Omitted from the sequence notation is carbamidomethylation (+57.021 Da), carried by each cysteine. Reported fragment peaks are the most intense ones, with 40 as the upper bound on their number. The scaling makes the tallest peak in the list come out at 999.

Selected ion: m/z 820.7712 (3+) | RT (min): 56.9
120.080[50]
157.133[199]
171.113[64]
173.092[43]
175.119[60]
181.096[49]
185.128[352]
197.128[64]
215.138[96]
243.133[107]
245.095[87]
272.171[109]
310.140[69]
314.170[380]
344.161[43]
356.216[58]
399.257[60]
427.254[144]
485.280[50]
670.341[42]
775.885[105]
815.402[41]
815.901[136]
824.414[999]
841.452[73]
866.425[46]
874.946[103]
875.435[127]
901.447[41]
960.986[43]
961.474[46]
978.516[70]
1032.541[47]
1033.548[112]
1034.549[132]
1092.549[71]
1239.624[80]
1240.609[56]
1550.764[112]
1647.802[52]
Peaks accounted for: y1 at 175.119, y2 at 272.171, y4 at 485.280, y7 at 841.452, y8 at 978.516, y9 at 1092.549, y10 at 1239.624, y13 at 1550.764, y13++ at 775.885, y14 at 1647.802, y14++ at 824.414, y15++ at 874.946, y17++ at 960.986, b2 at 185.128, b3 at 314.170, b4 at 427.254, y8-NH3 at 961.474, y14-H2O++ at 815.402, y14-NH3++ at 815.901, y15-NH3++ at 866.425, y16-H2O++ at 901.447, a2 at 157.133, a4 at 399.257, int. TA at 173.092, int. VP at 197.128, int. LT at 215.138, int. LE at 243.133, int. PPD at 310.140, int. LEI at 356.216, immonium F at 120.080
Leading candidate: ALEILTATPPDVFNHNLENVPR, 50%; alternatively ALEIITATPPDVFNHNLENVPR, 50%
Precursor neutral mass: 2459.292 Da

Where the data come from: The digestion used trypsin. Setup: Q Exactive, HCD.